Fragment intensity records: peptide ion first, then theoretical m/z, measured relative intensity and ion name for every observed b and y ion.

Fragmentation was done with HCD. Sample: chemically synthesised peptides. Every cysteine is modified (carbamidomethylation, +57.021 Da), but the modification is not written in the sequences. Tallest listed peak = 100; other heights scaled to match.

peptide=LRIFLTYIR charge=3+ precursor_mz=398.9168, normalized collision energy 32
175.12	62	y1
226.14	3	y3^2+
265.68	1	b4^2+
270.19	46	b2
276.66	1	y4^2+
288.20	60	y2
372.74	3	b6^2+
383.28	34	b3
451.27	92	y3
530.34	99	b4
541.33	3	y8^2+
552.31	100	y4
643.43	33	b5
665.40	10	y5
744.48	3	b6
907.54	1	b7

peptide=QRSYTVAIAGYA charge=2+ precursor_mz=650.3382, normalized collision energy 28
253.12	44	y2
285.17	1	b2
310.14	14	y3
368.19	6	b6^2+
381.18	17	y4
403.71	47	b7^2+
460.25	44	b8^2+
494.26	4	y5
495.77	25	b9^2+
524.28	19	b10^2+
535.26	4	b4
636.31	3	b5
735.38	15	b6
806.42	54	b7
919.50	52	b8
990.54	39	b9
1047.56	100	b10

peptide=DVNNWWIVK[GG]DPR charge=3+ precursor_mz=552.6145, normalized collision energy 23
215.10	36	b2
272.17	66	y2
315.17	12	y4^2+
364.71	15	y5^2+
387.20	10	y3
421.25	13	y6^2+
514.29	12	y7^2+
607.33	14	y8^2+
629.34	21	y4
664.35	19	y9^2+
721.37	100	y10^2+
728.40	39	y5
770.90	23	y11^2+
815.35	15	b6
841.49	15	y6
928.43	10	b7
1027.57	13	y7

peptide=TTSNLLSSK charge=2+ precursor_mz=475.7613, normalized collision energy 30
147.11	9	y1
203.10	25	b2
234.14	8	y2
321.18	26	y3
404.18	1	b4
425.24	3	y8^2+
434.26	18	y4
517.26	3	b5
547.34	10	y5
661.39	16	y6
748.42	100	y7
849.47	16	y8

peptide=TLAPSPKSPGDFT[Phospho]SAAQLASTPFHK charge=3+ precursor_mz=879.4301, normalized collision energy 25
147.11	11	y1
215.14	38	b2
286.18	23	b3
470.26	13	b5
528.29	46	y4
550.30	34	y10^2+
585.82	22	y11^2+
629.34	39	y5
716.37	60	y6
769.35	20	b15^2+
787.41	100	y7
793.37	20	y14^2+
804.87	29	b16^2+
868.90	38	b17^2+
900.49	58	y8
925.44	46	b18^2+
960.96	20	b19^2+
1028.55	44	y9
1099.59	35	y10
1176.06	61	y22^2+
1211.58	22	y23^2+
1245.59	24	b24^2+

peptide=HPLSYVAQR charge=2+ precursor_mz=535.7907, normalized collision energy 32
175.12	20	y1
235.12	93	b2
303.18	3	y2
348.20	5	b3
374.21	10	y3
435.24	1	b4
467.26	47	y8^2+
473.28	12	y4
598.30	1	b5
636.35	16	y5
697.37	2	b6
723.38	100	y6
768.40	2	b7
836.46	67	y7
896.46	2	b8
933.52	95	y8

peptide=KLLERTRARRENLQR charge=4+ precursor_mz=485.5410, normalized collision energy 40
175.12	100	y1
242.19	8	b2
303.18	11	y2
348.20	5	y8^3+
355.27	3	b3
371.23	3	b6^2+
400.23	11	y9^3+
408.23	21	y6^2+
416.26	18	y3
427.61	63	b10^3+
433.92	13	y10^3+
484.31	8	b4
485.95	37	y11^3+
508.63	8	b12^3+
521.80	21	y8^2+
528.96	11	y12^3+
530.30	32	y4
562.85	5	b9^2+
566.66	66	y13^3+
589.01	24	b14^3+
604.35	89	y14^3+
659.35	39	y5
815.45	5	y6

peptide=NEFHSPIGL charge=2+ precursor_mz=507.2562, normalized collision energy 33
132.10	61	y1
189.12	100	y2
244.09	11	b2
302.21	2	y3
308.13	3	b5^2+
356.66	1	b6^2+
391.16	5	b3
399.26	9	y4
486.29	7	y5
528.22	24	b4
615.25	66	b5
623.35	2	y6
712.30	19	b6
770.42	5	y7
825.39	28	b7
882.41	13	b8
899.46	1	y8